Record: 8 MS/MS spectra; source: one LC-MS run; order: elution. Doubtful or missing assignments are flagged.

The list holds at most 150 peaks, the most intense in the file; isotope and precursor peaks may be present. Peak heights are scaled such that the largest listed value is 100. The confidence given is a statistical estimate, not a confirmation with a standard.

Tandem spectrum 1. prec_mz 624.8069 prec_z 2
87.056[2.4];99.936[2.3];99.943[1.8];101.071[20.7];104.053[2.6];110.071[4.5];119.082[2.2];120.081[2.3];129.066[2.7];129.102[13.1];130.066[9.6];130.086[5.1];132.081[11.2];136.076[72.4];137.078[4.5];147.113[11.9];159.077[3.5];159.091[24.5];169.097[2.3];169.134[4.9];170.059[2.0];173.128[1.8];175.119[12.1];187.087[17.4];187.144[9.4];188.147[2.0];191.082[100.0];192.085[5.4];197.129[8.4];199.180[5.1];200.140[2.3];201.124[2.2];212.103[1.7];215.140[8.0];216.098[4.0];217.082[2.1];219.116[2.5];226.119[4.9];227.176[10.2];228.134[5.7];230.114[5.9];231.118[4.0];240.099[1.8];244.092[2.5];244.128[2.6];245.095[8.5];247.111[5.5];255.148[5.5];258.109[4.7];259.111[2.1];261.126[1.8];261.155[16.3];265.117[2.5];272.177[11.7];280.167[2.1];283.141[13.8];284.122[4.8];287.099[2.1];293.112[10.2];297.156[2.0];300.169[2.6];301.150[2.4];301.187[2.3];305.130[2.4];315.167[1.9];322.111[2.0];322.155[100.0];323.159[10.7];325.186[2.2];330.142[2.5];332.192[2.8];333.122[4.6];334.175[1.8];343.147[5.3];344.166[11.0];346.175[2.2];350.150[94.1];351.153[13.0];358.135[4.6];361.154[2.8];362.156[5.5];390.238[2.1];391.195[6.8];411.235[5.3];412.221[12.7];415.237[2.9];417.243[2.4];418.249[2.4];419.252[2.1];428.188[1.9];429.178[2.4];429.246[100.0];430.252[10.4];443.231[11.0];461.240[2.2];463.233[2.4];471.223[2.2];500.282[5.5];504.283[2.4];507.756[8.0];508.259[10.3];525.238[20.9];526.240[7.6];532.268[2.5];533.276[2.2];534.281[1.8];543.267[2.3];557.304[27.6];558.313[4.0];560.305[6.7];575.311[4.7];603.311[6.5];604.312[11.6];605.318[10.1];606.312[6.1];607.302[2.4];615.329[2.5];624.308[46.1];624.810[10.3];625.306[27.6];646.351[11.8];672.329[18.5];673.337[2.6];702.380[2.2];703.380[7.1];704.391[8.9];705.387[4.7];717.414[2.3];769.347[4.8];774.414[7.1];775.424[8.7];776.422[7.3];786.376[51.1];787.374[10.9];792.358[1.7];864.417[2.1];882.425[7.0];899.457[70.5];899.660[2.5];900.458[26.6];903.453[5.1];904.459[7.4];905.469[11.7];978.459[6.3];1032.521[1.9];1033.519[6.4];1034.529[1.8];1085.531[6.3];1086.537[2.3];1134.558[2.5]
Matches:
- YWLNN[Deamidated]GAPANK (0.99)
Formula: C57H81N15O17; From protein: GH18 domain-containing protein (PSYICH_LOCUS14919, A0A9P0D8C6); Species: Psylliodes chrysocephalus; Precursor neutral mass: 1247.599 Da
Peak identities: 87.056 [imm N]; 101.071 [int GA-28]; 129.066 [int GA]; 129.102 [y1-18]; 130.086 [y1-17]; 136.076 [imm Y]; 137.078 [imm Y isotope]; 147.113 [y1]; 159.091 [imm W]; 169.097 [int AP]; 200.140 [int LN-28]; 226.119 [int GAP]; 228.134 [int LN]; 244.092 [int N[Deamidated]GA]; 244.128 [y2-17]; 261.155 [y2]; 272.177 [int WL-28]; 283.141 [int PAN]; 287.099 [int NN[Deamidated]G]; 297.156 [int GAPA]; 300.169 [int WL]; 315.167 [y3-17]; 322.155 [a2]; 323.159 [a2 isotope]; 332.192 [y3]; 350.150 [b2]; 351.153 [b2 isotope]; 358.135 [int NN[Deamidated]GA]; 411.235 [y4-18]; 412.221 [y4-17]; 429.246 [y4]; 430.252 [y4 isotope]; 463.233 [b3]; 500.282 [y5]; 543.267 [y10^2]; 557.304 [y6]; 558.313 [y6 isotope]; 672.329 [y7]; 673.337 [y7 isotope]; 769.347 [y8-17]; 786.376 [y8]; 787.374 [y8 isotope]; 882.425 [y9-17]; 899.457 [y9]; 900.458 [y9 isotope]; 1085.531 [y10]; 1086.537 [y10 isotope]

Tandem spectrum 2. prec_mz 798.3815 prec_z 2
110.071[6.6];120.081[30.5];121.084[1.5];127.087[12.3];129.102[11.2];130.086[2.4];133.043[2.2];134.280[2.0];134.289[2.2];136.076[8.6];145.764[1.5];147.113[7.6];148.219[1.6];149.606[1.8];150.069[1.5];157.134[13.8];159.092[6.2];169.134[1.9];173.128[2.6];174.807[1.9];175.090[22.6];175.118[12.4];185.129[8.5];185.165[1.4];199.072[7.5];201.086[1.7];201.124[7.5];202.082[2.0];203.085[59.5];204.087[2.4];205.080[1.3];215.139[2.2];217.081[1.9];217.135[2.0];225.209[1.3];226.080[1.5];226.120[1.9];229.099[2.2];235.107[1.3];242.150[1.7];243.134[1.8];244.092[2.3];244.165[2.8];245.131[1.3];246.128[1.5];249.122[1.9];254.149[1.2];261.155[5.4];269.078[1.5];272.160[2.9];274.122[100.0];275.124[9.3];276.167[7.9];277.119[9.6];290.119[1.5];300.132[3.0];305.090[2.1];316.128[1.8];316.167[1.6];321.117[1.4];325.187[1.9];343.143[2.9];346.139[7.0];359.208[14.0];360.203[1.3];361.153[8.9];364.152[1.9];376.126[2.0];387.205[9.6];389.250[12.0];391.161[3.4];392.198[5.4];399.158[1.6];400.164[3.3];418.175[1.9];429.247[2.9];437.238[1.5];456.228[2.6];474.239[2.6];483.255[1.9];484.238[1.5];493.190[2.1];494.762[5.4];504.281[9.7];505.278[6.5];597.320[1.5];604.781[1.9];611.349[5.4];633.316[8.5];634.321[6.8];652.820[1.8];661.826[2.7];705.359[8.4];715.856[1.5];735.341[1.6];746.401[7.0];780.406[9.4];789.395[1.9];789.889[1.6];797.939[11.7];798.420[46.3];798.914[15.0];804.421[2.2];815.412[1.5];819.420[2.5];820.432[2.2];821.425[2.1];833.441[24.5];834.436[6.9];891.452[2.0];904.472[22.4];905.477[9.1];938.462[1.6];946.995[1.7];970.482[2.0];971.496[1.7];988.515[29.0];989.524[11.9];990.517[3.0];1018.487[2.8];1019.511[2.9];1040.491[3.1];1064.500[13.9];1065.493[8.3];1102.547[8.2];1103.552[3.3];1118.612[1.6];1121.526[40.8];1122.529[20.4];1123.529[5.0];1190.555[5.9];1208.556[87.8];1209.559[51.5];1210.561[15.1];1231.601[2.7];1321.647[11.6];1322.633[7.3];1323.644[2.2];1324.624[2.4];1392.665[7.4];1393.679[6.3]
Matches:
- ESFENPSVAEIMNK at M+1 (0.90)
Formula: C68H107N17O25S; From protein: Spermatogenesis-associated protein 20-like TRX domain-containing protein (PSYICH_LOCUS1759, A0A9P0CKQ5); Species: Psylliodes chrysocephalus; Precursor neutral mass: 1594.748 Da (M+1 peak)
Peak identities: 120.081 [imm F]; 121.084 [imm F isotope]; 129.102 [y1-18]; 130.086 [y1-17]; 147.113 [y1]; 199.072 [b2-18]; 217.081 [b2]; 261.155 [y2]; 346.139 [b3-18]; 364.152 [b3]; 392.198 [y3]; 493.190 [b4]; 494.762 [y9^2]; 505.278 [y4]; 705.359 [y6]; 804.421 [y7]; 891.452 [y8]; 970.482 [y9-18]; 988.515 [y9]; 989.524 [y9 isotope]; 1102.547 [y10]; 1103.552 [y10 isotope]; 1231.601 [y11]

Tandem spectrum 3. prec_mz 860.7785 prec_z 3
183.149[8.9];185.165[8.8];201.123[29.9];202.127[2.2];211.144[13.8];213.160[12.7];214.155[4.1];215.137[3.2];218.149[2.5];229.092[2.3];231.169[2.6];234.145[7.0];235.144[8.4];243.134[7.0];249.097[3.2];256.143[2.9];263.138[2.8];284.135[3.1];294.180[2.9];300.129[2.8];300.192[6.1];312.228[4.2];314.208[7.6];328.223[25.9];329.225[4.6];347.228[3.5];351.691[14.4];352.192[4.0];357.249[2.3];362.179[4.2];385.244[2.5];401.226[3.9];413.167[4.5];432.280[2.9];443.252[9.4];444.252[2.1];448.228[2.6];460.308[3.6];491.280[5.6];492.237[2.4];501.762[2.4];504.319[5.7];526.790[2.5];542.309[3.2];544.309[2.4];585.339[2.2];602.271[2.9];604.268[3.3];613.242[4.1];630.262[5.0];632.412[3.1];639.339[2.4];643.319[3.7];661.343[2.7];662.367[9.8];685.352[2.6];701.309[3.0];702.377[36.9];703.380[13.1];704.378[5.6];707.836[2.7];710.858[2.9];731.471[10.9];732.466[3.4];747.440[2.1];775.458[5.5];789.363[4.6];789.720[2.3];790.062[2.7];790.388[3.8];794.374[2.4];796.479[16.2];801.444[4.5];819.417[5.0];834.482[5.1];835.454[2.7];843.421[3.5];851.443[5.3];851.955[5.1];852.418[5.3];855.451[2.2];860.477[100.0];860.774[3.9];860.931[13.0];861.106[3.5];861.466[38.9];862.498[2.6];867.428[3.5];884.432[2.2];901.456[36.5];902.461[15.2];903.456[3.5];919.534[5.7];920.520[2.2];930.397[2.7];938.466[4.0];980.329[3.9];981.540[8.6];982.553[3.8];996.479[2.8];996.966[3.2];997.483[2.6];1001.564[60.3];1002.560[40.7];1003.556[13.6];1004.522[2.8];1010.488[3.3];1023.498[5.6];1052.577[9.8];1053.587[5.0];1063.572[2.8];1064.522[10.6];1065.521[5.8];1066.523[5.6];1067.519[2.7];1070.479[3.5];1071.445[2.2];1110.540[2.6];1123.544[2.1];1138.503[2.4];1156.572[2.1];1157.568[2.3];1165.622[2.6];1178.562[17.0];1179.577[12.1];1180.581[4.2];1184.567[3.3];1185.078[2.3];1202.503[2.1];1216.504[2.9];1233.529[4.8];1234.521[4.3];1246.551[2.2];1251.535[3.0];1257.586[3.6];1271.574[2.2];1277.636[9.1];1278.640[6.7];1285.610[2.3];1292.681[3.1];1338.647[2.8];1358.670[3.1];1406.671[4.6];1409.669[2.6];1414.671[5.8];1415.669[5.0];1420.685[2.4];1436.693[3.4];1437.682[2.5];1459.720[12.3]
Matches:
- IVVFEHYNPGEEIAFSDKPIFK at M+1 (0.90)
Formula: C123H179N27O34; From protein: Beta-galactosidase (PSYICH_LOCUS10103, A0A9P0D495); Species: Psylliodes chrysocephalus; Precursor neutral mass: 2579.314 Da (M+1 peak)
Peak identities: 185.165 [a2]; 213.160 [b2]; 294.180 [y2]; 312.228 [b3]; 491.280 [y8^2]; 501.762 [b8^2]; 504.319 [y4]; 526.790 [y9^2]; 632.412 [y5]; 639.339 [y11-17^2]; 643.319 [b11^2]; 707.836 [b12^2]; 747.440 [y6]; 834.482 [y7]; 981.540 [y8]; 996.479 [y17^2]; 1052.577 [y9]; 1053.587 [y9 isotope]; 1156.572 [b10]; 1157.568 [b10 isotope]; 1285.610 [b11]; 1414.671 [b12]; 1415.669 [b12 isotope]

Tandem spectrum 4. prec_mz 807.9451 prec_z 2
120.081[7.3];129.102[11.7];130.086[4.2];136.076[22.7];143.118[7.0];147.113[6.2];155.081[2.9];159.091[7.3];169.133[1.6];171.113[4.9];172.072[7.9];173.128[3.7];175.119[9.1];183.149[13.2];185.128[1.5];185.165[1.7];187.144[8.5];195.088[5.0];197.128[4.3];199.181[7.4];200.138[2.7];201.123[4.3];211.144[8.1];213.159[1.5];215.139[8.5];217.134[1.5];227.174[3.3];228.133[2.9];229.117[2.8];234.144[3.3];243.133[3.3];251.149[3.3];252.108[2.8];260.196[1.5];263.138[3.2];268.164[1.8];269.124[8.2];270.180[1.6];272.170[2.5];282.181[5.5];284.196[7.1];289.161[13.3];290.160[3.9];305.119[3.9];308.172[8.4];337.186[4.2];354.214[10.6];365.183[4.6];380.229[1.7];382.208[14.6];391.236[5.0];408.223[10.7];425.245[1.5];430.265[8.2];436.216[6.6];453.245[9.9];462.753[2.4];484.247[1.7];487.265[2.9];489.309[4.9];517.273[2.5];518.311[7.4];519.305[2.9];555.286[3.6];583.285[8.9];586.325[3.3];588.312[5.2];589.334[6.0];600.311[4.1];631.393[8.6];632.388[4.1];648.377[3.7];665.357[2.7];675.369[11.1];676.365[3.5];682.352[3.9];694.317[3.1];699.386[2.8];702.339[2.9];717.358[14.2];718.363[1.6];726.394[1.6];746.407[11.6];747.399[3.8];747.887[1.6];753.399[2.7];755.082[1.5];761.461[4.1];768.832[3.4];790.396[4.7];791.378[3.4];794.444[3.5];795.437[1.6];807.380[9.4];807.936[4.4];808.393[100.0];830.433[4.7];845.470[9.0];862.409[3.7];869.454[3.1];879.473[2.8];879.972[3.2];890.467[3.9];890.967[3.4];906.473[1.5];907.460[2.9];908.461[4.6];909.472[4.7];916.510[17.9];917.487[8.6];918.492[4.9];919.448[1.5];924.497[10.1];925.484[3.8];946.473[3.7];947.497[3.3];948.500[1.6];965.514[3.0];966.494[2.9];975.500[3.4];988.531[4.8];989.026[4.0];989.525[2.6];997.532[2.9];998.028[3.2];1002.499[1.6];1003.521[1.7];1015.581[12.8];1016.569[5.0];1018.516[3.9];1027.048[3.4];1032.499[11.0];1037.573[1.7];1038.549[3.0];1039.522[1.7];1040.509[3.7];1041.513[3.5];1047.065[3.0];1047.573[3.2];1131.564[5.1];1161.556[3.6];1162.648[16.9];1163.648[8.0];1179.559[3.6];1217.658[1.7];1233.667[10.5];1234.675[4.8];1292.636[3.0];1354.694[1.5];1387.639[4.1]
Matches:
- [Carbamidomethyl]-GGPLAFVAVAGEGTALK (0.70)
Precursor neutral mass: 1613.876 Da
Peak identities: 120.081 [imm F]; 129.102 [y1-18]; 130.086 [y1-17]; 147.113 [y1]; 172.072 [b2]; 228.133 [int VAG]; 260.196 [y2]; 268.164 [int GPL]; 269.124 [b3]; 270.180 [int VAV]; 282.181 [int PLA]; 354.214 [a4]; 382.208 [b4]; 453.245 [b5]; 489.309 [y5]; 600.311 [b6]; 675.369 [y7]; 699.386 [b7]; 746.407 [y8]; 845.470 [y9]; 916.510 [y10]; 997.532 [b11]; 1015.581 [y11]; 1162.648 [y12]; 1163.648 [y12 isotope]; 1233.667 [y13]; 1234.675 [y13 isotope]

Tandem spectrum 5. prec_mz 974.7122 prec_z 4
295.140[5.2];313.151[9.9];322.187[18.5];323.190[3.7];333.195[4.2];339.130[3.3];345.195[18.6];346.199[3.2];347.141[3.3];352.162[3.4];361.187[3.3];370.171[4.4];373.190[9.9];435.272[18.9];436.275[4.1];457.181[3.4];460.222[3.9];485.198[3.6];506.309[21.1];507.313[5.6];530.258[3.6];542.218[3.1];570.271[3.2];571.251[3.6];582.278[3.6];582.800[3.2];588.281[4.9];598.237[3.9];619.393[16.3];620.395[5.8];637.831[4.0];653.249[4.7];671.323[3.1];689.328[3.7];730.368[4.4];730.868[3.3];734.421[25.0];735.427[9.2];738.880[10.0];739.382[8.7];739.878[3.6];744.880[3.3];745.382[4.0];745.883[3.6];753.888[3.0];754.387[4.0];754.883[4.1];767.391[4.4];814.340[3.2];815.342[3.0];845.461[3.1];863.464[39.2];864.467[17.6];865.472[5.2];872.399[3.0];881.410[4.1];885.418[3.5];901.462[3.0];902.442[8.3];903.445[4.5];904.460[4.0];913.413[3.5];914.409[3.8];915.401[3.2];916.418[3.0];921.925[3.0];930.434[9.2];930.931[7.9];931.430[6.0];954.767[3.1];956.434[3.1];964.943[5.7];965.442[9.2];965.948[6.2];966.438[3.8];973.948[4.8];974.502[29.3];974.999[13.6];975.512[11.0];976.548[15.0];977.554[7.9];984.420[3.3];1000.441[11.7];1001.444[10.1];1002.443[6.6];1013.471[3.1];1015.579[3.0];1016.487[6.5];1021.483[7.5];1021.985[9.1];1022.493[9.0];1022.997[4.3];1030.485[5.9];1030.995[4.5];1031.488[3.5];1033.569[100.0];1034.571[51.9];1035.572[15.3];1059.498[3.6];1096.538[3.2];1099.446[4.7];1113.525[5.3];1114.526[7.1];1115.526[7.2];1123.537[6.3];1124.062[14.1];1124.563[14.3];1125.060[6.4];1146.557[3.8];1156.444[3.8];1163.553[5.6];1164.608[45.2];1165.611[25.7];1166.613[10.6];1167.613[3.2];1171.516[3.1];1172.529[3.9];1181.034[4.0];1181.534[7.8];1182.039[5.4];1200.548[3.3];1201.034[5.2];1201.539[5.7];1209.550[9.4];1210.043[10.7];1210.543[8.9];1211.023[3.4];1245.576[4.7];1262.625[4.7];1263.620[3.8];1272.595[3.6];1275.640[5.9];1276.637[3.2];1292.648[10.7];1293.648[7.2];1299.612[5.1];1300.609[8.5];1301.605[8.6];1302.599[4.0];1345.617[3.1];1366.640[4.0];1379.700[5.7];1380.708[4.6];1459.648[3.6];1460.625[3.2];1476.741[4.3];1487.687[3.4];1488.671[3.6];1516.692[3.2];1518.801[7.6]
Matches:
- MGAISQTNVNFVGSHC[Carbamidomethyl]GVSIGEDGPSQMGLEDLALFR at M+2 (0.99)
Formula: C165H261N47O56S3; From protein: transketolase (PSYICH_LOCUS4261, A0A9P0CRY4); Species: Psylliodes chrysocephalus; Precursor neutral mass: 3894.820 Da (M+2 peak)
Peak identities: 295.140 [int PSQ-18]; 313.151 [int PSQ]; 322.187 [y2]; 323.190 [y2 isotope]; 345.195 [a4]; 346.199 [a4 isotope]; 347.141 [int SQM]; 361.187 [int VNF]; 370.171 [int GPSQ]; 373.190 [b4]; 435.272 [y3]; 436.275 [y3 isotope]; 460.222 [b5]; 506.309 [y4]; 507.313 [y4 isotope]; 570.271 [b6-18]; 571.251 [b6-17]; 588.281 [b6]; 619.393 [y5]; 620.395 [y5 isotope]; 637.831 [y11-18^2]; 671.323 [b7-18]; 689.328 [b7]; 730.368 [y13-17^2]; 730.868 [y13-17^2 isotope]; 734.421 [y6]; 735.427 [y6 isotope]; 738.880 [y13^2]; 739.382 [y13^2 isotope]; 739.878 [y13^2 2nd isotope]; 767.391 [y14^2]; 863.464 [y7]; 864.467 [y7 isotope]; 865.472 [y7 2nd isotope]; 885.418 [b9-17]; 902.442 [b9]; 903.445 [b9 isotope]; 921.925 [b18-17^2]; 930.434 [b18^2]; 930.931 [b18^2 isotope]; 931.430 [b18^2 2nd isotope]; 964.943 [b19-18^2]; 965.442 [b19-17^2]; 965.948 [b19-17^2 isotope]; 976.548 [y8]; 977.554 [y8 isotope]; 1016.487 [b10]; 1021.483 [b20-18^2]; 1021.985 [b20-18^2 isotope]; 1022.493 [b20-18^2 2nd isotope]; 1022.997 [b20-18^2 3rd isotope]; 1030.485 [b20^2]; 1030.995 [b20^2 isotope]; 1031.488 [b20^2 2nd isotope]; 1033.569 [y9]; 1034.571 [y9 isotope]; 1035.572 [y9 2nd isotope]; 1114.526 [b22-18^2]; 1163.553 [b11]; 1164.608 [y10]; 1165.611 [y10 isotope]; 1166.613 [y10 2nd isotope]; 1167.613 [y10 3rd isotope]; 1172.529 [b23-17^2]; 1181.034 [b23^2]; 1181.534 [b23^2 isotope]; 1182.039 [b23^2 2nd isotope]; 1200.548 [b24-18^2]; 1201.034 [b24-17^2]; 1201.539 [b24-17^2 isotope]; 1209.550 [b24^2]; 1210.043 [b24^2 isotope]; 1210.543 [b24^2 2nd isotope]; 1262.625 [b12]; 1263.620 [b12 isotope]; 1275.640 [y11-17]; 1276.637 [y11-17 isotope]; 1379.700 [y12]; 1380.708 [y12 isotope]; 1459.648 [b29^2]; 1476.741 [y13]; 1487.687 [y28-18^2]

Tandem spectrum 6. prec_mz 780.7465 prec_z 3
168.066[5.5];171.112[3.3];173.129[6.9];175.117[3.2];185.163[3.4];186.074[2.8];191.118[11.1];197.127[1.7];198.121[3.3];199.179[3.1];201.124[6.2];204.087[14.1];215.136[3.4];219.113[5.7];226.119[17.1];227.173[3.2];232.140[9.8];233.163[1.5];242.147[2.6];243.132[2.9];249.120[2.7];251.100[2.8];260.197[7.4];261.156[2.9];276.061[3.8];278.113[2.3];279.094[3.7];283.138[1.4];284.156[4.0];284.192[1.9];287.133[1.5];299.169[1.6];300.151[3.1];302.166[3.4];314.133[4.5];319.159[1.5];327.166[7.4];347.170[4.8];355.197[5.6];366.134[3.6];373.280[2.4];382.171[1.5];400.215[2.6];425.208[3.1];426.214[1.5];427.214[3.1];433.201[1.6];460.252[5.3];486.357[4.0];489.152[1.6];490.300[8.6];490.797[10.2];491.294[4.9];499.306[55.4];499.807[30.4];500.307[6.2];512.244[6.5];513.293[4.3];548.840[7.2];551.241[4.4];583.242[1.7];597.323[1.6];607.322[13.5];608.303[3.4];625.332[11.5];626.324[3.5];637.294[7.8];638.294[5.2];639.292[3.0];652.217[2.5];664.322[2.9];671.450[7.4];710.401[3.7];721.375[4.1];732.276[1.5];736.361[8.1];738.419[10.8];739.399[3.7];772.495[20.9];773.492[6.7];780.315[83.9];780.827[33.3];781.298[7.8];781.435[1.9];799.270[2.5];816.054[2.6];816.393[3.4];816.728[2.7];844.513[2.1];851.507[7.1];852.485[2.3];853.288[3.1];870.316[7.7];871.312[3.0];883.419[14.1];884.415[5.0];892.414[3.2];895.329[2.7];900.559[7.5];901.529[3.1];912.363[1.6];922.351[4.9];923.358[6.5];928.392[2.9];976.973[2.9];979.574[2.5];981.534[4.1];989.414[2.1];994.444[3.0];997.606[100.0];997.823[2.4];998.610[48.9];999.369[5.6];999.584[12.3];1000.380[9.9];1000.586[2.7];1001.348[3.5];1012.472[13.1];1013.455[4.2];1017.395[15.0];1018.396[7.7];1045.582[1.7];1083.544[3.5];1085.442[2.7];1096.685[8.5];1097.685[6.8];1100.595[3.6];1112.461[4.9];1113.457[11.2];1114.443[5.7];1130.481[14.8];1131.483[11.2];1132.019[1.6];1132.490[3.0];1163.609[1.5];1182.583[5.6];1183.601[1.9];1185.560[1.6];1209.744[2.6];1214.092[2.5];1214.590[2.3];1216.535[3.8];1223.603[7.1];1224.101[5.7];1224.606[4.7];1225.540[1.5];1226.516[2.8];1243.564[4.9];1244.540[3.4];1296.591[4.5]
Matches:
- AFYNSDGDFLIVPQTGQLLIK at M+1 (0.99)
Formula: C109H167N25O32; From protein: Homogentisate 1,2-dioxygenase (PSYICH_LOCUS9825, A0A9P0D0Z8); Species: Psylliodes chrysocephalus; Precursor neutral mass: 2339.218 Da (M+1 peak)
Peak identities: 191.118 [a2]; 197.127 [int VP]; 219.113 [b2]; 226.119 [int PQ]; 260.197 [y2]; 278.113 [int YN]; 287.133 [int QTG]; 299.169 [int GQL]; 327.166 [int PQT]; 373.280 [y3]; 490.300 [y9-18^2]; 490.797 [y9-17^2]; 491.294 [y9-17^2 isotope]; 499.306 [y9^2]; 499.807 [y9^2 isotope]; 500.307 [y9^2 2nd isotope]; 512.244 [int PQTGQ]; 548.840 [y10^2]; 625.332 [int PQTGQL]; 671.450 [y6]; 772.495 [y7]; 773.492 [y7 isotope]; 900.559 [y8]; 997.606 [y9]; 998.610 [y9 isotope]; 1017.395 [b9]; 1018.396 [b9 isotope]; 1112.461 [b10-18]; 1113.457 [b10-17]; 1130.481 [b10]; 1131.483 [b10 isotope]; 1132.490 [b10 2nd isotope]; 1243.564 [b11]

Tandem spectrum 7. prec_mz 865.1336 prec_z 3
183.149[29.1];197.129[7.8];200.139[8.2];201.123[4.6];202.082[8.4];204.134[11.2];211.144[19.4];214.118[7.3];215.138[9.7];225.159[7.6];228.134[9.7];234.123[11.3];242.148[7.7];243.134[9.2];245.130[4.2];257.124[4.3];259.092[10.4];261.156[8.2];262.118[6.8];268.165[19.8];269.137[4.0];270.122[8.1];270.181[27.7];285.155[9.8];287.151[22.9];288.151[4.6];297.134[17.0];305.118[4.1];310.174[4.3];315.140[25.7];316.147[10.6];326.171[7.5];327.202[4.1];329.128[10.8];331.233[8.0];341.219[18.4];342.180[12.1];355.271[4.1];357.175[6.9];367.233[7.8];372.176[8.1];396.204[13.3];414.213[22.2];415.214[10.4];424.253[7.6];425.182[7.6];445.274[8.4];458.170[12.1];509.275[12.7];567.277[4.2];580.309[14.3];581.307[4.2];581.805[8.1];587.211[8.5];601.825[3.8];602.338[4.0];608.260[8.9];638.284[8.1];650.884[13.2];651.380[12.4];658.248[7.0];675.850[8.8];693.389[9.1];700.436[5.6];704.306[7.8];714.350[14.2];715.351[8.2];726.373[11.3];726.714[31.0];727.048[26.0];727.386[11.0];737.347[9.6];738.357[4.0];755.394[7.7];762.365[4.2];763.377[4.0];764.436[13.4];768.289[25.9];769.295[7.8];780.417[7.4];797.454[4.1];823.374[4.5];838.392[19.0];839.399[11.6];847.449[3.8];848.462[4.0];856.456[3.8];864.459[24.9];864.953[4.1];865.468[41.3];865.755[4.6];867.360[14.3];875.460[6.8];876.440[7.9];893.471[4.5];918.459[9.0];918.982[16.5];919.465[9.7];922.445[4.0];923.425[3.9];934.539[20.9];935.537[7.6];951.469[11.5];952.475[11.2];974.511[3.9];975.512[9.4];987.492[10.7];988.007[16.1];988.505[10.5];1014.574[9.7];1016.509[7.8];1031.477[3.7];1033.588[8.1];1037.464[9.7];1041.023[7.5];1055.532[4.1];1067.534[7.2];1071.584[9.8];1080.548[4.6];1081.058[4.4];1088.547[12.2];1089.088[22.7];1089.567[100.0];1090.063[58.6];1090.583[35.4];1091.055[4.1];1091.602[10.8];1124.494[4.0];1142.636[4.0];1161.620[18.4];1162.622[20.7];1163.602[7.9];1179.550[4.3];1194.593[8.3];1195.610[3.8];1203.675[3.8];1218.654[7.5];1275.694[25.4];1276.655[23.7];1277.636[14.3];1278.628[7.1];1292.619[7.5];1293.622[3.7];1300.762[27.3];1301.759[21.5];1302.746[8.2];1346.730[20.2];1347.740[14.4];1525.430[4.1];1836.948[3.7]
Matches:
- IFKDEELVNLIDPILTVDDFNK at M+3 (0.90)
Formula: C119H188N26O38; From protein: EF-hand domain-containing protein (PSYICH_LOCUS2094, A0A9P0CIP6); Species: Psylliodes chrysocephalus; Precursor neutral mass: 2592.379 Da (M+3 peak)
Peak identities: 261.156 [b2]; 638.284 [y5]; 737.347 [y6]; 738.357 [y6 isotope]; 755.394 [b13-17^2]; 762.365 [b6]; 838.392 [y7]; 839.399 [y7 isotope]; 875.460 [b7]; 951.469 [y8]; 952.475 [y8 isotope]; 974.511 [b8]; 975.512 [b8 isotope]; 1088.547 [b9]; 1161.620 [y10]; 1162.622 [y10 isotope]; 1276.655 [y11]

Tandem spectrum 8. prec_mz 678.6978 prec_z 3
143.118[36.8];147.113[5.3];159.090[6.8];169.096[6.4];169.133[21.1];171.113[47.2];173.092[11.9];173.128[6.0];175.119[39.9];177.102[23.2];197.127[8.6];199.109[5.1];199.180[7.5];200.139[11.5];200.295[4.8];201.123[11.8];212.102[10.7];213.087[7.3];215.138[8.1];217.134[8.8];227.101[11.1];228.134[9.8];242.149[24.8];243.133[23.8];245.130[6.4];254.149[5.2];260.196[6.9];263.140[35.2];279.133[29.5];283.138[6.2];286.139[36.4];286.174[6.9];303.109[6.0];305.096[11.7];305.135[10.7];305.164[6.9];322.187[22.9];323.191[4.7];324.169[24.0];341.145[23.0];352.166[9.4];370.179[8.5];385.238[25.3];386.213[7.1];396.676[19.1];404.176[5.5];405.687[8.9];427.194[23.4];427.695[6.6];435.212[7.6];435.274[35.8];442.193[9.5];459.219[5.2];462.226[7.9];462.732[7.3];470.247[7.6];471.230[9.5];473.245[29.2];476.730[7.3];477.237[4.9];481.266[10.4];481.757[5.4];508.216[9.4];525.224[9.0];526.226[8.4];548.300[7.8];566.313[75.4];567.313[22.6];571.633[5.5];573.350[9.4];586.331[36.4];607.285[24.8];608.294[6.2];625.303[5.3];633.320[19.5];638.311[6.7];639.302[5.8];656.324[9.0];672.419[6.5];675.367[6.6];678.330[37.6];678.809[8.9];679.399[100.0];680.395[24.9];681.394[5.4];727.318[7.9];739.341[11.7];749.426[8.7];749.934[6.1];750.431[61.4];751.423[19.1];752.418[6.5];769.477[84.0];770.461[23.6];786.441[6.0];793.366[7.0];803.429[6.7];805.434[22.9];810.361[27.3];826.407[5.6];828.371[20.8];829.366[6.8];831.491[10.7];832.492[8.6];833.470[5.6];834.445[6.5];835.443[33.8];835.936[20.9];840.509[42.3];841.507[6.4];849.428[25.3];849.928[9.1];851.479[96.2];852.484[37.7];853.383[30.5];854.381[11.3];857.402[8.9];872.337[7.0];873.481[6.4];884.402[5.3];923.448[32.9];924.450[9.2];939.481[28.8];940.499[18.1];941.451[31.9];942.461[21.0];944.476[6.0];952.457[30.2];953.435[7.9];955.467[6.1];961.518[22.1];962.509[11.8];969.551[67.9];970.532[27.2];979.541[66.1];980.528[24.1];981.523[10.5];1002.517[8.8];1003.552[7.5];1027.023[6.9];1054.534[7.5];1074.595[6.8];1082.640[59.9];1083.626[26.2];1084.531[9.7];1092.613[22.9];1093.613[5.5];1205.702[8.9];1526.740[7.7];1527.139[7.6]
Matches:
- [Carbamidomethyl]-FFSSVNNVLEAPVIWVR (0.50)
Precursor neutral mass: 2033.072 Da
Peak identities: 159.090 [imm W]; 175.119 [y1]; 177.102 [a1]; 324.169 [a2]; 352.166 [b2]; 385.238 [y6^2]; 508.216 [b4-18]; 573.350 [y4]; 607.285 [b5-18]; 625.303 [b5]; 672.419 [y5]; 739.341 [b6]; 769.477 [y6]; 840.509 [y7]; 841.507 [y7 isotope]; 853.383 [b7]; 854.381 [b7 isotope]; 952.457 [b8]; 969.551 [y8]; 1082.640 [y9]

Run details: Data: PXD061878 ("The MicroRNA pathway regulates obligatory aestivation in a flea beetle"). The sample is from Psylliodes chrysocephalus. Conditions of this sample: material: whole body, adult females (pool of 4). Protein cleavage by trypsin. Setup: Q Exactive, HCD.